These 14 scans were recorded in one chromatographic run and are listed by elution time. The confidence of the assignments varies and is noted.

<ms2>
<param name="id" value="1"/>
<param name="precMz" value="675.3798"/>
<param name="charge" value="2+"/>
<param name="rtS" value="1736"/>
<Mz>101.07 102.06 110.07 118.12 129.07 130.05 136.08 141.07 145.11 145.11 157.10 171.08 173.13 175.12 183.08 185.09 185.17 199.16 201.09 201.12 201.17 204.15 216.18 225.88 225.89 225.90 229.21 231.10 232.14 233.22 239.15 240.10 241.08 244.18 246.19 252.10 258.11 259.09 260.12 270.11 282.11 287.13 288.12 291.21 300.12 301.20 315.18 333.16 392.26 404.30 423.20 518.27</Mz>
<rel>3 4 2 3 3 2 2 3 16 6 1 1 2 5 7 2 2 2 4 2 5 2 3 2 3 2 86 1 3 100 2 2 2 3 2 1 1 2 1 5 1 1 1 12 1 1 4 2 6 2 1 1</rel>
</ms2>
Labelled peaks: tag ion = 145.11; y1 = 291.21; imm E = 102.06; b2-H2O = 315.18; imm Q = 101.07; b1 = 232.14; a1 = 204.15; y2 = 404.30; b4 = 518.27
Candidate: (+144.10)-STQGAEEVLK(+144.10)
Match probability: 90%
Runners-up: none in contention
Mods: an iTRAQ 4-plex tag on the N-terminus and an iTRAQ 4-plex tag on K10; Theoretical neutral mass: 1348.7442 Da; Cleavages seen: 4 of 9; Measured neutral mass: 1348.745 Da

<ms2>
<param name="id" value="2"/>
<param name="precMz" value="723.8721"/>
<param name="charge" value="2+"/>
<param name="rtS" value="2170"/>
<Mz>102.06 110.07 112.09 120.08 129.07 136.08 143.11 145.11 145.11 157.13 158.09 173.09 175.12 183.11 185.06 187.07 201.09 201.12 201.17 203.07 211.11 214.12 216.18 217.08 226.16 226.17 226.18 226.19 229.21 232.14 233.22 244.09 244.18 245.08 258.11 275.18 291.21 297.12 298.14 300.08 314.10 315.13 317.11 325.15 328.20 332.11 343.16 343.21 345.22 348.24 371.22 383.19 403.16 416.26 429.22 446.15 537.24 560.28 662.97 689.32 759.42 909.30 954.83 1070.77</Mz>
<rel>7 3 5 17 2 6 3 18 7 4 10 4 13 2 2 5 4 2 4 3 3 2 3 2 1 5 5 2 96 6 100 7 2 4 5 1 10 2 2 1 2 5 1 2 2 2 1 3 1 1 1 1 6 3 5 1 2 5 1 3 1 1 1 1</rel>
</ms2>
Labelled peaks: tag ion = 145.11; y1 = 175.12; y1-NH3 = 158.09; imm E = 102.06; y2 = 232.14; b4 = 560.28; imm R-NH3 = 112.09; a1 = 216.18; b5 = 689.32; y4 = 416.26; y3-NH3 = 328.20; b1 = 244.18; y3 = 345.22
Candidate: (+144.10)-VNSDEVGGEALGR
Match probability: 90%
Runners-up: none in contention
Mods: an iTRAQ 4-plex tag on the N-terminus; Theoretical neutral mass: 1445.7232 Da; Cleavages seen: 7 of 12; Measured neutral mass: 1445.730 Da

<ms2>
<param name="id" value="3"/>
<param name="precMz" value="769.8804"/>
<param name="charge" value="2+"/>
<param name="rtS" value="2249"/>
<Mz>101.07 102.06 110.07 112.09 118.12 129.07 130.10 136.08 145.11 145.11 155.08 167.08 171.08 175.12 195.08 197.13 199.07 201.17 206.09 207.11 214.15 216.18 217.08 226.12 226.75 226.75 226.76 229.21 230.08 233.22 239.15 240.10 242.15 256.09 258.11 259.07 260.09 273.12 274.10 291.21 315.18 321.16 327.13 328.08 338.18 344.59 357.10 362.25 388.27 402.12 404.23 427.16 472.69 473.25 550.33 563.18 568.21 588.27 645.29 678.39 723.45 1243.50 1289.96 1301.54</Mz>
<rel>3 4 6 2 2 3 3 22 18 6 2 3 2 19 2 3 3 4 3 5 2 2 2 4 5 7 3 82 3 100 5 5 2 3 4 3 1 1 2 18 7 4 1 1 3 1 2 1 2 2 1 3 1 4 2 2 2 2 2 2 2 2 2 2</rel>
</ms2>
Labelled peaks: imm Y = 136.08; y1 = 175.12; tag ion = 145.11; imm E = 102.06; y2-NH3 = 321.16; b3 = 473.25; y2 = 338.18; imm Q = 101.07; y4 = 550.33; b5 = 645.29; imm R-NH3 = 112.09; a1 = 216.18; b4 = 588.27; y5 = 678.39
Candidate: (+144.10)-VNDDGSEQLVYR
Match probability: 90%
Runners-up: none in contention
Mods: an iTRAQ 4-plex tag on the N-terminus; Theoretical neutral mass: 1537.7494 Da; Cleavages seen: 7 of 11; Measured neutral mass: 1537.746 Da

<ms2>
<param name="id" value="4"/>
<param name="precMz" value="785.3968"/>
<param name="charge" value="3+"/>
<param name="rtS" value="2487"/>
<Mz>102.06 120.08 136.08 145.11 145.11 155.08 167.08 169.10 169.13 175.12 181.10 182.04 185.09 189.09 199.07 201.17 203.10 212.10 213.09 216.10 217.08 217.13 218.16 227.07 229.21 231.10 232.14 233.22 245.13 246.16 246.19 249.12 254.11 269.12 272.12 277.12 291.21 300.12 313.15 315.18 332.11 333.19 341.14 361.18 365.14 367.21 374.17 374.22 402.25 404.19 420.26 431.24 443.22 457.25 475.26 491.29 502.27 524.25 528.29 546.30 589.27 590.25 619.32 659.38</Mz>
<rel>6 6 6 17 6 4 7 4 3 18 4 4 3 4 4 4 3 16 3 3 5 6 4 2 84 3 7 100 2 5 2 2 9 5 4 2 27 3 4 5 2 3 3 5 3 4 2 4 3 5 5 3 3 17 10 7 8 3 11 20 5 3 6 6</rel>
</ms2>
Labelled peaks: y1 = 291.21; b4 = 546.30; tag ion = 145.11; b3-H2O = 457.25; b4-H2O = 528.29; b3 = 475.26; y3 = 491.29; imm E = 102.06; b5 = 659.38; b1 = 246.16; y2 = 420.26; b2 = 374.22; PNT internal = 313.15; a1 = 218.16; y2-H2O = 402.25; SED internal = 332.11
Candidate: (+144.10)-TQTAIASEDM(+15.99)PNTLTEAEK(+144.10)
Match probability: 90%
Runners-up: none in contention
Mods: an iTRAQ 4-plex tag on the N-terminus, oxidation on M10 and an iTRAQ 4-plex tag on K19; Theoretical neutral mass: 2353.1563 Da; Cleavages seen: 8 of 18; Measured neutral mass: 2353.169 Da

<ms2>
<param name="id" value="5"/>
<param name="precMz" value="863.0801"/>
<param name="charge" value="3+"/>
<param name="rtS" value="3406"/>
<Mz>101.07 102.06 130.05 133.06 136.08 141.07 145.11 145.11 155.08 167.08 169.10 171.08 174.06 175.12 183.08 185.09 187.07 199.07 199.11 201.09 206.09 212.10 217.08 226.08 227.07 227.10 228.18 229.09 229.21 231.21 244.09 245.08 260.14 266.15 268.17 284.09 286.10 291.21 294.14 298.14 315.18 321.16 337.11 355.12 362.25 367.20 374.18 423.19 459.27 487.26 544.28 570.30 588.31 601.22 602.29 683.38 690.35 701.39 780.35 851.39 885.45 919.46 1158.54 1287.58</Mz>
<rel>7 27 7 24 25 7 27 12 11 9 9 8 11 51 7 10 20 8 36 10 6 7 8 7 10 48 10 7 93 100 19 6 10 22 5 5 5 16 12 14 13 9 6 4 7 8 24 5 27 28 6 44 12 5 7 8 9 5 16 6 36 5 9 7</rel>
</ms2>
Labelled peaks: y1 = 175.12; y7 = 885.45; imm E = 102.06; tag ion = 145.11; imm Y = 136.08; b3-H2O = 294.14; y2-NH3 = 321.16; y10 = 1158.54; y11 = 1287.58; y4 = 602.29; b4-H2O = 423.19
Candidate: (+42.01)-ATPEASGSGEK(+144.10)VEGSEPSVTYYR
Match probability: 60%
Runners-up: none in contention
Measured neutral mass: 2586.218 Da

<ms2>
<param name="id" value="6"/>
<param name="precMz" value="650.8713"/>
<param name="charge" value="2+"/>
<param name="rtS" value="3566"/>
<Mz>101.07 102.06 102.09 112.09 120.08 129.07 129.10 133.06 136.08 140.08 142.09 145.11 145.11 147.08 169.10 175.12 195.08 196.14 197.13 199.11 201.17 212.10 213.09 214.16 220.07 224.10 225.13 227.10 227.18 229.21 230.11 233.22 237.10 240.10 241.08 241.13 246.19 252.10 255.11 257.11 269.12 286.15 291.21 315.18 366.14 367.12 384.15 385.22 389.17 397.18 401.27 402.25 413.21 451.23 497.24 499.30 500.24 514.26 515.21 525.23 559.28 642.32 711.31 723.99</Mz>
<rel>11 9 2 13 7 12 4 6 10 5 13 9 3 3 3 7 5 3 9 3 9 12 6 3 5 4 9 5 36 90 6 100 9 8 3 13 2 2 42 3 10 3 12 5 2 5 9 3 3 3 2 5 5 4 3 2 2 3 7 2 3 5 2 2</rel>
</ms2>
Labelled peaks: b1 = 142.09; imm R-NH3 = 112.09; y1 = 291.21; imm Q = 101.07; tag ion = 145.11; imm E = 102.06; b3 = 413.21; y2-NH3 = 402.25; a3 = 385.22; b2 = 257.11; y2-H2O = 401.27; b4-NH3 = 525.23
Candidate: (+42.01)-VDREQLVQK(+144.10)
Match probability: 90%
Runners-up: none in contention
Mods: acetylation on the N-terminus and an iTRAQ 4-plex tag on K9; Theoretical neutral mass: 1299.7268 Da; Cleavages seen: 4 of 8; Measured neutral mass: 1299.728 Da

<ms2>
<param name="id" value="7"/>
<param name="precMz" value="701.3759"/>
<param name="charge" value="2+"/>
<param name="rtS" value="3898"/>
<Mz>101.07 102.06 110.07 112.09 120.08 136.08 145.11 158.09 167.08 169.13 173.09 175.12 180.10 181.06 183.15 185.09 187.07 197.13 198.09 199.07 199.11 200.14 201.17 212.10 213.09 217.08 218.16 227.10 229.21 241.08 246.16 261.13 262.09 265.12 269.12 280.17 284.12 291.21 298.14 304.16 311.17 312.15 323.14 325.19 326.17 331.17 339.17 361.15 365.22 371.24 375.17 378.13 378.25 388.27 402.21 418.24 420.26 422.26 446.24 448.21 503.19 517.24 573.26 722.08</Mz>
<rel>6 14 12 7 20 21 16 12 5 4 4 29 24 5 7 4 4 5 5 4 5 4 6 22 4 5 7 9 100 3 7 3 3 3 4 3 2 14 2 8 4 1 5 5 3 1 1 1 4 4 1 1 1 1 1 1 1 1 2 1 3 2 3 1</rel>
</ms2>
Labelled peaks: y1 = 175.12; tag ion = 145.11; imm E = 102.06; y1-NH3 = 158.09; y2 = 304.16; a1 = 218.16; b1 = 246.16; imm R-NH3 = 112.09; imm Q = 101.07; b3 = 446.24; a3 = 418.24
Candidate: (+144.10)-TAEPNLQSLER
Match probability: 90%
Runners-up: none in contention
Mods: an iTRAQ 4-plex tag on the N-terminus; Theoretical neutral mass: 1400.7381 Da; Cleavages seen: 4 of 10; Measured neutral mass: 1400.737 Da

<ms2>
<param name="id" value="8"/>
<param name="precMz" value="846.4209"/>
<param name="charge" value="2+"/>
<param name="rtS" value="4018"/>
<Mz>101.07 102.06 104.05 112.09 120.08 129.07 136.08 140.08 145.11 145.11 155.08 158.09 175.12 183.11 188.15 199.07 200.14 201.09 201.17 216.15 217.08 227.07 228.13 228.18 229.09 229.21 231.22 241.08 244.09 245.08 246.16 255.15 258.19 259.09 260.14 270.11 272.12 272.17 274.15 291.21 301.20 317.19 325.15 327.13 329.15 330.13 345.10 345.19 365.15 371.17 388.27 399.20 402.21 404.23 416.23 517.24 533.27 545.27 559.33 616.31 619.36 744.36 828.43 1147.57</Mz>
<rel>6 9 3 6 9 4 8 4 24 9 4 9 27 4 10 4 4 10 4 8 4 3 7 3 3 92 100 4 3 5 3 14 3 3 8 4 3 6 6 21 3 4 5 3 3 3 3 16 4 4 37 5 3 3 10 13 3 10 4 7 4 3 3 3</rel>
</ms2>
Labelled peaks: y1 = 175.12; tag ion = 145.11; b2 = 345.19; y2-NH3 = 255.15; b4 = 545.27; b3 = 416.23; a1 = 188.15; y1-NH3 = 158.09; imm E = 102.06; imm F = 120.08; b1 = 216.15; b5 = 616.31; imm Q = 101.07; y2 = 272.17; imm R-NH3 = 112.09; a2 = 317.19; y5 = 619.36; b6 = 744.36; EAQ internal = 329.15; EAE internal = 330.13; AEA internal = 272.12; y10 = 1147.57; y3-NH3 = 402.21
Candidate: (+144.10)-AEAEAQAEELSFPR
Match probability: 99%
Runners-up: none in contention
Mods: an iTRAQ 4-plex tag on the N-terminus; Theoretical neutral mass: 1690.8284 Da; Cleavages seen: 9 of 13; Measured neutral mass: 1690.827 Da

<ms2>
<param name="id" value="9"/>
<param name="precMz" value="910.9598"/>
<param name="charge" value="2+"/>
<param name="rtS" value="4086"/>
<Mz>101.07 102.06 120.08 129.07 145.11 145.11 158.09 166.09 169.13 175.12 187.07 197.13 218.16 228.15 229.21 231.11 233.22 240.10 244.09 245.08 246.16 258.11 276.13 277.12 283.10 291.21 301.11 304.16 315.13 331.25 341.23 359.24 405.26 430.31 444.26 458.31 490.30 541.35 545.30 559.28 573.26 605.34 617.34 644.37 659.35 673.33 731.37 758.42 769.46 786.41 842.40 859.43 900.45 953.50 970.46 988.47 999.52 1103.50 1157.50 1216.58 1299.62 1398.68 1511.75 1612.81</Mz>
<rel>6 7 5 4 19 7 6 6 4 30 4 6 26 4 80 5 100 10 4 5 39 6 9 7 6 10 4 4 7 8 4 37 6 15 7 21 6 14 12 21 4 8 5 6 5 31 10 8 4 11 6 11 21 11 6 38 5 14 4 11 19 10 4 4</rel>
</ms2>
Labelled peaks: b1 = 246.16; y8 = 988.47; b2 = 359.24; y1 = 175.12; a1 = 218.16; b3 = 458.31; tag ion = 145.11; y11-CH4SO = 1299.62; a3 = 430.31; b4-CH4SO = 541.35; y9 = 1103.50; y4 = 545.30; y7 = 859.43; y10 = 1216.58; y6 = 731.37; y12-CH4SO = 1398.68; b4 = 605.34; a2 = 331.25; EQG internal = 315.13; imm E = 102.06; imm Q = 101.07; y8-H2O = 970.46; y1-NH3 = 158.09; y7-NH3 = 842.40; b6-CH4SO = 769.46; y2 = 304.16; b2-H2O = 341.23
Candidate: (+144.10)-TLVM(+15.99)LDEQGEQLER
Match probability: 99%
Runners-up: none in contention
Mods: an iTRAQ 4-plex tag on the N-terminus and oxidation on M4; Theoretical neutral mass: 1819.9108 Da; Cleavages seen: 11 of 13; Measured neutral mass: 1819.905 Da

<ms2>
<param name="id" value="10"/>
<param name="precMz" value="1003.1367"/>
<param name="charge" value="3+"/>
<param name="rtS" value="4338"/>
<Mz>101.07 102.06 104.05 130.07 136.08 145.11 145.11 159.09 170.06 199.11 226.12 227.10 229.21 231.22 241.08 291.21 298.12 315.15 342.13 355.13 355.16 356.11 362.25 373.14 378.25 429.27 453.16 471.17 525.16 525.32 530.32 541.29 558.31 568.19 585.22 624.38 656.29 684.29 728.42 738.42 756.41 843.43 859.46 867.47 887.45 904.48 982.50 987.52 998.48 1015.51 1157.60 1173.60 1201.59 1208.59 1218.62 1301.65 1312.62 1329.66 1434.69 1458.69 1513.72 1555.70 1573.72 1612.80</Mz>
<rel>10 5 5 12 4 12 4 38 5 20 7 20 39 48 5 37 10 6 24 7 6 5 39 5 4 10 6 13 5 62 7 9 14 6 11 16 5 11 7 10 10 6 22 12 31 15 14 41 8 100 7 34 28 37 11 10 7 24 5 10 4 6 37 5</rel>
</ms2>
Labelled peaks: b7 = 1015.51; y3 = 525.32; a7 = 987.52; y2 = 362.25; imm W = 159.09; y1 = 291.21; b11 = 1573.72; y9 = 1208.59; a8 = 1173.60; b6 = 887.45; b8 = 1201.59; b9 = 1329.66; EDP internal = 342.13; a6 = 859.46; PT internal = 199.11; EP internal = 227.10; y4 = 624.38; b3 = 558.31; y7 = 982.50; EDPE internal = 471.17; tag ion = 145.11; y6 = 867.47; PEDENV internal = 684.29; PEDEN internal = 585.22; y5 = 738.42; b5 = 756.41; b2 = 429.27; b10 = 1458.69; imm Q = 101.07; a9 = 1301.65; b3-NH3 = 541.29; b7-NH3 = 998.48; QED-H2O internal = 355.13; a5 = 728.42; b9-NH3 = 1312.62; a3 = 530.32; b11-H2O = 1555.70; QW internal = 315.15; y11 = 1434.69; imm E = 102.06; QED internal = 373.14; imm M = 104.05; imm Y = 136.08
Candidate: (+144.10)-QREPTMQWQEDPEPEDENVYAK(+144.10)
Match probability: 99%
Runners-up: none in contention
Mods: an iTRAQ 4-plex tag on the N-terminus and an iTRAQ 4-plex tag on K22; Theoretical neutral mass: 3006.3909 Da; Cleavages seen: 17 of 21; Measured neutral mass: 3006.388 Da

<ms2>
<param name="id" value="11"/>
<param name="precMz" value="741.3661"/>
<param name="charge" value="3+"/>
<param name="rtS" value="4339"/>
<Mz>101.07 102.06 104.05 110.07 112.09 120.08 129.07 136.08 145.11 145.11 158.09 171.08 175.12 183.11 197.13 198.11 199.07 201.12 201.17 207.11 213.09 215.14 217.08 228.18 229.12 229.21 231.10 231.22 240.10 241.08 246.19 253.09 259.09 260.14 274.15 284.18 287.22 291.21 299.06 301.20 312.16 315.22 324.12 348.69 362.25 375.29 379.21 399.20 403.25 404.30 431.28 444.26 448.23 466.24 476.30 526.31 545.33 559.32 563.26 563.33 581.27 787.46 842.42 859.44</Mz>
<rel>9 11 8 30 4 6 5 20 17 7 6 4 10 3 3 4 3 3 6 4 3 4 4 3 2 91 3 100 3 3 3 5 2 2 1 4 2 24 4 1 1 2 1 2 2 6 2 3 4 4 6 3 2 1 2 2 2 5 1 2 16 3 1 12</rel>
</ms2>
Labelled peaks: y1 = 291.21; imm Y = 136.08; tag ion = 145.11; b4 = 581.27; imm E = 102.06; imm M = 104.05; b3-H2O = 448.23; b2 = 379.21; b4-H2O = 563.26; b3 = 466.24
Candidate: (+144.10)-AYSDMSDLTEEESGK(+144.10)K(+144.10)
Match probability: 90%
Runners-up: none in contention
Mods: an iTRAQ 4-plex tag on the N-terminus, an iTRAQ 4-plex tag on K15 and an iTRAQ 4-plex tag on K16; Theoretical neutral mass: 2221.0786 Da; Cleavages seen: 4 of 15; Measured neutral mass: 2221.076 Da

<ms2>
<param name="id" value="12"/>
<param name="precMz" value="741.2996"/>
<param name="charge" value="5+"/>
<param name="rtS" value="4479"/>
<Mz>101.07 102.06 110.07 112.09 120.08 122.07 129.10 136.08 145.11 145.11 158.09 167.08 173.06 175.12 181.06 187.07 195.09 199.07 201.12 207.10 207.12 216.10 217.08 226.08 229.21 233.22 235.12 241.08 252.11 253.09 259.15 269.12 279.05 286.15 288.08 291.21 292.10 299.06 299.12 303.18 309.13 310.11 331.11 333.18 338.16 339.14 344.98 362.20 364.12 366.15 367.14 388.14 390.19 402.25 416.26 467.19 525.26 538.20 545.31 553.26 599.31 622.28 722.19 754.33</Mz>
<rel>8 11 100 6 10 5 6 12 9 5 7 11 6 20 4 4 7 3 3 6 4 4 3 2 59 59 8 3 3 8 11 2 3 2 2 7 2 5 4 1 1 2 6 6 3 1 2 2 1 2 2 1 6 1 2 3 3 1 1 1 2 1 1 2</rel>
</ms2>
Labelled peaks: imm H = 110.07; y1 = 175.12; imm Y = 136.08; imm E = 102.06; b1 = 259.15; tag ion = 145.11; imm Q = 101.07; y1-NH3 = 158.09; b2 = 390.19; imm R-NH3 = 112.09; GGH internal = 252.11; a3 = 525.26; a2 = 362.20; y2-NH3 = 286.15; HDGG internal = 367.14; HDG internal = 310.11; b6 = 754.33; y3 = 416.26; b3 = 553.26; b4-H2O = 622.28; y2 = 303.18; GGHG internal = 309.13; y4 = 545.31
Candidate: (+144.10)-NMYSGGENVQMNGDTPHDGGHGGGGHGDC(+45.99)EELQR
Match probability: 60%
Runners-up: none in contention
Measured neutral mass: 3701.462 Da

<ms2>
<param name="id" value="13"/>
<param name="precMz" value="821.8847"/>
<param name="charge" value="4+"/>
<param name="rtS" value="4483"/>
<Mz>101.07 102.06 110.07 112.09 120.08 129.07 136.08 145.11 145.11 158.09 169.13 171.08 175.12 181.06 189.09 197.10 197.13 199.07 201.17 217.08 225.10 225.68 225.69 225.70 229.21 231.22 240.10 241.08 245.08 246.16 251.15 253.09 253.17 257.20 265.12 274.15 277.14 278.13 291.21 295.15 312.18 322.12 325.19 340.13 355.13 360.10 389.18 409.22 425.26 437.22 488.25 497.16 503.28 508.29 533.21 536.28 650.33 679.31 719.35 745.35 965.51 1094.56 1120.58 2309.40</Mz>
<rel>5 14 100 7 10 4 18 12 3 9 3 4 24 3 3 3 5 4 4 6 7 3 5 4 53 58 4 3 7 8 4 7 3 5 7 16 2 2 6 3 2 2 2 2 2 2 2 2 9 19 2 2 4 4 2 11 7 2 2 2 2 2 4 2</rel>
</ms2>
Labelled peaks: imm H = 110.07; y1 = 175.12; b2 = 437.22; imm Y = 136.08; b1 = 274.15; imm E = 102.06; tag ion = 145.11; b3 = 536.28; y3 = 425.26; y1-NH3 = 158.09; a1 = 246.16; imm R-NH3 = 112.09; HD internal = 253.09; b4 = 650.33; DE internal = 245.08; SH internal = 225.10; SE internal = 217.08; imm Q = 101.07; PV internal = 197.13; ST-H2O internal = 171.08; y9 = 1120.58; a3 = 508.29; LH internal = 251.15; SE-H2O internal = 199.07; PV-CO internal = 169.13; y2-NH3 = 295.15; ST internal = 189.09; SH-CO internal = 197.10; DED internal = 360.10; PVQ internal = 325.19; b5-H2O = 719.35; SHD-H2O internal = 322.12; a2 = 409.22; y2 = 312.18; HDED internal = 497.16; SHD internal = 340.13
Candidate: (+144.10)-EYVNSTSEESHDEDEIRPVQQQDLHR
Match probability: 90%
Runners-up: none in contention
Mods: an iTRAQ 4-plex tag on the N-terminus; Theoretical neutral mass: 3283.5099 Da; Cleavages seen: 8 of 25; Measured neutral mass: 3283.510 Da

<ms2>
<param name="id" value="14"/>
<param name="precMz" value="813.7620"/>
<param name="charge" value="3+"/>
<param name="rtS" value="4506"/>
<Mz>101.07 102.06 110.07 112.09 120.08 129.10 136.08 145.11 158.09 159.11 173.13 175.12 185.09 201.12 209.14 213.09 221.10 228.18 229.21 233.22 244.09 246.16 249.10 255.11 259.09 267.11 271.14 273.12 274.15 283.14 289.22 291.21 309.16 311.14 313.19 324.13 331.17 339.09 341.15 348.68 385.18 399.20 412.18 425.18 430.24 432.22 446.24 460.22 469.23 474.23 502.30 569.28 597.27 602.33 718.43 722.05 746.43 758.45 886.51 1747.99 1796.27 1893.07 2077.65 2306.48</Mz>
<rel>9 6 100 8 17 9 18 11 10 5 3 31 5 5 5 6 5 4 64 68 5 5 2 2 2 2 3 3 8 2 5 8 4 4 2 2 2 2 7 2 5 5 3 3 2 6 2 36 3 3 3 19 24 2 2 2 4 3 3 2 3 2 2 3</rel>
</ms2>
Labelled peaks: imm H = 110.07; y1 = 175.12; tag ion = 145.11; y1-NH3 = 158.09; imm Q = 101.07; b1 = 274.15; imm R-NH3 = 112.09; PDQ internal = 341.15; imm E = 102.06; QAQA internal = 399.20; a1 = 246.16; b4 = 746.43; b3 = 474.23; y8 = 886.51; PDQA internal = 412.18; y7 = 758.45; AQA internal = 271.14; a4 = 718.43; a3 = 446.24; QAI internal = 313.19
Candidate: (+144.10)-EAEK(+144.10)LESEHPDQAQAILSR
Match probability: 90%
Runners-up: none in contention
Mods: an iTRAQ 4-plex tag on the N-terminus and an iTRAQ 4-plex tag on K4; Theoretical neutral mass: 2438.2645 Da; Cleavages seen: 6 of 18; Measured neutral mass: 2438.264 Da

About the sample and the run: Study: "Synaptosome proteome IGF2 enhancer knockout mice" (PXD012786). Sample species: Mus musculus. The protease used was trypsin. Acquisition was done on Q Exactive.